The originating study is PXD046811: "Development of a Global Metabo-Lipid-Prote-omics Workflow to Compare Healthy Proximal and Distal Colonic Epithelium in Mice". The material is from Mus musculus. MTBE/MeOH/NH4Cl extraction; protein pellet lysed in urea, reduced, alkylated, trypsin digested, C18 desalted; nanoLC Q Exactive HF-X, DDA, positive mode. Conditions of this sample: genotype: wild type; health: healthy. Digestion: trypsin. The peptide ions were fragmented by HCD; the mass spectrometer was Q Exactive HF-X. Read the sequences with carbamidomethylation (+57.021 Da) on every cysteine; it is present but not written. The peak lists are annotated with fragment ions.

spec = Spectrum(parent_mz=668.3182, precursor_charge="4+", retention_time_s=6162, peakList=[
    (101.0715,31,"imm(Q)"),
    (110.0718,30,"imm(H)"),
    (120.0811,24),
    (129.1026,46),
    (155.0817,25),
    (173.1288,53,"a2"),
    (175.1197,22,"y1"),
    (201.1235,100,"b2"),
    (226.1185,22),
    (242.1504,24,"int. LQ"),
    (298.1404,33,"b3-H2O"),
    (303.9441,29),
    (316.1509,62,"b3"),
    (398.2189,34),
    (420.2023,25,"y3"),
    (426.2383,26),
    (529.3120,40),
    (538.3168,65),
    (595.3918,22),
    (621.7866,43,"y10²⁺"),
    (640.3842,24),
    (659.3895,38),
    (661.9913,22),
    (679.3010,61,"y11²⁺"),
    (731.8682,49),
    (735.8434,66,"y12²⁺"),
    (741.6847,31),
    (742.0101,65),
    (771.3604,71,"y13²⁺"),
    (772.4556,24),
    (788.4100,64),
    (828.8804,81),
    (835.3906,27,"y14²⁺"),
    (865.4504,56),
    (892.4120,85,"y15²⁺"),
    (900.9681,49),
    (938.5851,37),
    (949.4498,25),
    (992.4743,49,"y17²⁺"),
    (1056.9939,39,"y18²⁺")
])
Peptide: LSDLQESINQALDHVRDAEDMNR selected as M+1
ID confidence: favoured
Alternatives: LSDLQ[Deamidated]ESINQALDHVRDAEDMNR, outside chance
Protein match: Laminin subunit alpha-4 (Lama4, P97927); Taxon: Mus musculus